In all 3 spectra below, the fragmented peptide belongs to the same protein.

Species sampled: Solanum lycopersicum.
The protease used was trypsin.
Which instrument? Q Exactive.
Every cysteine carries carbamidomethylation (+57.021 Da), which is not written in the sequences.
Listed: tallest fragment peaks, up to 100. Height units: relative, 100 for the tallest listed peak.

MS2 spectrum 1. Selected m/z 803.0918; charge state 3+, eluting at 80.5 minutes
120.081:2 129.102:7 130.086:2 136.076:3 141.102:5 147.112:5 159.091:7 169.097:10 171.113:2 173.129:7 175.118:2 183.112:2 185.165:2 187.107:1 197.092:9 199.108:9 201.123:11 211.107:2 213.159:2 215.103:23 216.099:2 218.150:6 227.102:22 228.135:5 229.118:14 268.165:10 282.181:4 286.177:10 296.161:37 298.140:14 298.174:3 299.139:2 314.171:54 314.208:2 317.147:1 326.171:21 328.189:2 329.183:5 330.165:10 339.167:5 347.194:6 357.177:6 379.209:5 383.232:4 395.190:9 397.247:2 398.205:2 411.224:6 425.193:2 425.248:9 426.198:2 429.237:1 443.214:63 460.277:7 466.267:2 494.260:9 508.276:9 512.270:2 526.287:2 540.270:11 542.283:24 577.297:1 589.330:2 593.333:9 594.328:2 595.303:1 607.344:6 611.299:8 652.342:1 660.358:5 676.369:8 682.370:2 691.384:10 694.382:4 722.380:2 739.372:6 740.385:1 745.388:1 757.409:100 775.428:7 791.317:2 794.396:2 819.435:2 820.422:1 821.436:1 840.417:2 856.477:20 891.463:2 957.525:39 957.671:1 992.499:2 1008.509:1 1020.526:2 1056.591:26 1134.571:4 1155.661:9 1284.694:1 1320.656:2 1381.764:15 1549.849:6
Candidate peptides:
#1 (ac)-ATVEVQSTPAPEVVTVPAEIEAK - 0.99
Explained peaks: 757.409 y7 | 443.214 b4 | 314.171 b3 | 957.525 y9 | 296.161 b3-H2O | 1056.591 y10 | 542.283 b5 | 215.103 b2 | 227.102 int(PE) | 326.171 int(PEV) | 856.477 y8 | 1381.764 y13 | 298.140 int(APE) | 229.118 int(VE) | 201.123 y2-NH3 | 540.270 int(PAEIE) | 268.165 int(VPA) | 169.097 int(PA) | 286.177 a3 | 691.384 y13++ | 330.165 y3-NH3 | 197.092 b2-H2O | 593.333 int(PAPEVV) | 494.260 int(PAPEV) | 1155.661 y11 | 199.108 int(TP) | 395.190 int(PAPE) | 129.102 y1-H2O | 775.428 y15++ | 460.277 y4 | 411.224 int(PAEI) | 347.194 y3 | 1549.849 y15 | 218.150 y2 | 357.177 int(EVQ) | 329.183 y3-H2O | 339.167 int(EVQ-H2O) | 147.112 y1 | 379.209 y7++ | 228.135 int(VQ) | 660.358 y6 | 141.102 int(PA-CO) | 298.174 int(TVP) | 211.107 int(VE-H2O) | 130.086 y1-NH3 | 526.287 int(PEVVT) | 216.099 int(QS) | 682.370 y13-H2O++ | 171.113 int(TP-CO) | 397.247 int(VTVP) | 328.189 int(VEV) | 840.417 b8-H2O | 187.107 a2 | 740.385 y7-NH3 | 1284.694 y12 | 1008.509 b10-H2O | 317.147 int(QST) | 429.237 int(TVEV)

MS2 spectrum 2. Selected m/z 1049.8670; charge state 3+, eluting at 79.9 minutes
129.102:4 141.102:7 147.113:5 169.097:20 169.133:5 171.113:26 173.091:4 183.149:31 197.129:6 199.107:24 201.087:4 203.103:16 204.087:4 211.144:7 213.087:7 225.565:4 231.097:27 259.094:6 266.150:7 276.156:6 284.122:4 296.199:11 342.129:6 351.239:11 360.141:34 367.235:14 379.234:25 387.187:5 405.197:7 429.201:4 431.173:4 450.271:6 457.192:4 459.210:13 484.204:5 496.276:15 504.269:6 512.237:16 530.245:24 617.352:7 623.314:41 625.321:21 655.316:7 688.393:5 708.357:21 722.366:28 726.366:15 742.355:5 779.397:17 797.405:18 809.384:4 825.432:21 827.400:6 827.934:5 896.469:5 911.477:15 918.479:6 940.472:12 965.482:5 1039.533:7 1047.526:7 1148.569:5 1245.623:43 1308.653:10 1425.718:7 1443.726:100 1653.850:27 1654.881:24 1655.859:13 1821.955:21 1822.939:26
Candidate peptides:
#1 TEEVAPVVAEETAPAPIPTPTEETALVEEK - 0.99
Explained peaks: 1443.726 y13 | 1245.623 y11 | 623.314 y11++ | 360.141 b3 | 183.149 int(PI-CO) | 722.366 y13++ | 1653.850 y15 | 231.097 b2 | 171.113 int(VA) | 379.234 int(PAPI) | 199.107 int(PT) | 530.245 b5 | 1821.955 y17 | 825.432 b8 | 708.357 b7-H2O | 625.321 int(PVVAEE) | 169.097 int(AP) | 203.103 y3++ | 512.237 b5-H2O | 496.276 int(PVVAE) | 911.477 y17++ | 726.366 b7 | 367.235 int(VAPV) | 459.210 b4 | 296.199 int(PVV) | 141.102 int(AP-CO) | 266.150 int(PAP) | 405.197 y3 | 213.087 b2-H2O | 211.144 int(PI) | 1047.526 y9 | 617.352 y5 | 1425.718 y13-H2O | 918.479 y8 | 342.129 b3-H2O | 197.129 int(PV) | 259.094 int(EE) | 504.269 y4 | 276.156 y2 | 896.469 b9 | 688.393 y6 | 387.187 y3-H2O | 1148.569 y10 | 147.113 y1 | 169.133 int(PV-CO) | 129.102 y1-H2O | 457.192 int(PTEE) | 173.091 int(TA) | 201.087 int(AE) | 429.201 int(EEVA)

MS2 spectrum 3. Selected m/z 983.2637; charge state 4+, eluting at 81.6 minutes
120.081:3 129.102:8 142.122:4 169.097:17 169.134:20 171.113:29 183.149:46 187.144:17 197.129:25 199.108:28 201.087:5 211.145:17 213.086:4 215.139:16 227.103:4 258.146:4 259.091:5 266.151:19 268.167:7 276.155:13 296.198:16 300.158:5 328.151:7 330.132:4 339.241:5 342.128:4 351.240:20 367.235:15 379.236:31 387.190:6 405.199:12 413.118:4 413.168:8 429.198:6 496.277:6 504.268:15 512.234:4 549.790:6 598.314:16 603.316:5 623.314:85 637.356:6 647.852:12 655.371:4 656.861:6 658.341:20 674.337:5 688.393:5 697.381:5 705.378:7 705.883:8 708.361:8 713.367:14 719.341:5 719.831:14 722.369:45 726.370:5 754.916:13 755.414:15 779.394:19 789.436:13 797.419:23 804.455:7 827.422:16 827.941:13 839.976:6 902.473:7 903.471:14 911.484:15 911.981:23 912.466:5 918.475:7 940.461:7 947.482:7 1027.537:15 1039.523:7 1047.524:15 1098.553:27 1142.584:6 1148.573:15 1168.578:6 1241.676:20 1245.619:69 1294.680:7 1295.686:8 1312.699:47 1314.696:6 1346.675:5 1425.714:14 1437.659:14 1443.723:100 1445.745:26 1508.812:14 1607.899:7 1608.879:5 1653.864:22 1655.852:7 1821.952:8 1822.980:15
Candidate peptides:
#1 ITPETIKTEEVAPVVAEETAPAPIPTPTEETALVEEK - 0.99
Explained peaks: 1443.723 y13 | 623.314 y11++ | 1245.619 y11 | 1312.699 b12 | 183.149 int(PI-CO) | 722.369 y13++ | 379.236 int(PAPI) | 171.113 int(VA) | 199.108 int(TP) | 197.129 b2-H2O | 911.981 y17++ isotope | 1653.864 y15 | 1241.676 b11 | 266.151 int(PAP) | 211.145 int(PI) | 187.144 a2 | 169.097 int(AP) | 215.139 b2 | 827.422 y15++ | 296.198 int(PVV) | 1148.573 y10 | 1047.524 y9 | 911.484 y17++ | 504.268 y4 | 367.235 int(VAPV) | 755.414 b14++ isotope | 1425.714 y13-H2O | 713.367 y13-H2O++ | 1508.812 b14 | 754.916 b14++ | 789.436 y7 | 276.155 y2 | 647.852 b12-H2O++ | 405.199 y3 | 1821.952 y17 | 1295.686 b12-NH3 | 705.883 b13++ isotope | 129.102 y1-H2O | 902.473 y17-H2O++ | 705.378 b13++ | 918.475 y8 | 268.167 int(VAP) | 804.455 b15++ | 1294.680 b12-H2O | 328.151 int(TPE) | 1607.899 b15 | 839.976 b16++ | 387.190 y3-H2O | 429.198 int(TPET) | 1142.584 b10 | 637.356 b6-H2O | 656.861 b12++ | 496.277 int(PVVAE) | 1346.675 y12 | 300.158 int(EVA) | 259.091 int(EE) | 201.087 int(AE) | 688.393 y6 | 655.371 b6 | 258.146 y2-H2O | 330.132 int(AEE) | 227.103 int(PE)

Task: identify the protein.
Uncharacterized protein (LOC101250018, A0A3Q7HGQ3).

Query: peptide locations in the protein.
ATVEVQSTPAPEVVTVPAEIEAK (2-24), ITPETIKTEEVAPVVAEETAPAPIPTPTEETALVEEK (25-61), TEEVAPVVAEETAPAPIPTPTEETALVEEK (32-61).

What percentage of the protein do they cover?
60 of its 144 residues (42%).